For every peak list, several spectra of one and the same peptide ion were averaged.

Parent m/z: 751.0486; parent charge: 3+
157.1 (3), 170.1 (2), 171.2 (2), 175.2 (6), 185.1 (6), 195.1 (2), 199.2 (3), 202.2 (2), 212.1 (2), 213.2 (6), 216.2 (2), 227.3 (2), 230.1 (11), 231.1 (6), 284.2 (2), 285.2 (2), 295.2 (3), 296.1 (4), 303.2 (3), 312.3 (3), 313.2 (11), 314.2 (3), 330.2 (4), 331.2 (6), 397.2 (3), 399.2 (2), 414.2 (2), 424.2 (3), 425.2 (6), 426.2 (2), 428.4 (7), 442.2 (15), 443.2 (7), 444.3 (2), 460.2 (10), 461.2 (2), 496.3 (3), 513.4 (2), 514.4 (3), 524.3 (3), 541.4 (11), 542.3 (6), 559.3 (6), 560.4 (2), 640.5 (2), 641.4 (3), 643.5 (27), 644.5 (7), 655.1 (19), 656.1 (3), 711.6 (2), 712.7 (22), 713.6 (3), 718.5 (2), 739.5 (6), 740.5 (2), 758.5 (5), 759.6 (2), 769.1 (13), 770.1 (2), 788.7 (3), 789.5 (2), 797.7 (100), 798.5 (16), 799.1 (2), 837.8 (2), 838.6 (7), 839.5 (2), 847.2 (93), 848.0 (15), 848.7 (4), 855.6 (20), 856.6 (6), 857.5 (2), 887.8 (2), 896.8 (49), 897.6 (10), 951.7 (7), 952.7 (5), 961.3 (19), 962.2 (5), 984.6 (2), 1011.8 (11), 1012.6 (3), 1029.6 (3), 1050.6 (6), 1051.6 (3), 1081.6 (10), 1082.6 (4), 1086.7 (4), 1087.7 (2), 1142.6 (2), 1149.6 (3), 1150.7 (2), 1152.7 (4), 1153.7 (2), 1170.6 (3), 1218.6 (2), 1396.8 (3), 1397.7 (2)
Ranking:
* DNTEVVGIDRAPEPDGGGVVVR	99%
Mods: none | Calculated monoisotopic mass: 2250.1240 Da | Intensity explained: 67% | Cleavages seen: 14 of 21 | Residues the ladder does not order: D1-N2, R10-A11, G16-V21
Fragment assignments: y_1 175.2, b_2-H2O 212.1, b_2-NH3 213.2, b_2 230.1, a_3 303.2, b_3-H2O 313.2, b_3 331.2, b_4-H2O 442.2, b_4 460.2, b_4 iso1 461.2, y_11++ or b_5-H2O 541.4, b_5 559.3, b_5 iso1 560.4, y_7 643.5, y_7 iso1 644.5, y_13++ 655.1, y_14++ 712.7, y_8 758.5, y_8 iso1 759.6, y_15++ 769.1, y_16++ 797.7, y_17++ 847.2, y_9 855.6, y_9 iso1 856.6, y_18++ 896.8, y_19++ 961.3, y_10 984.6, y_20++ 1011.8, y_11 1081.6, b_11 1170.6, b_13 1396.8, b_13 iso1 1397.7

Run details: Source species: Zea mays. Fragmentation mode: HCD. Low-resolution MS/MS; allow 0.5 m/z on fragment masses.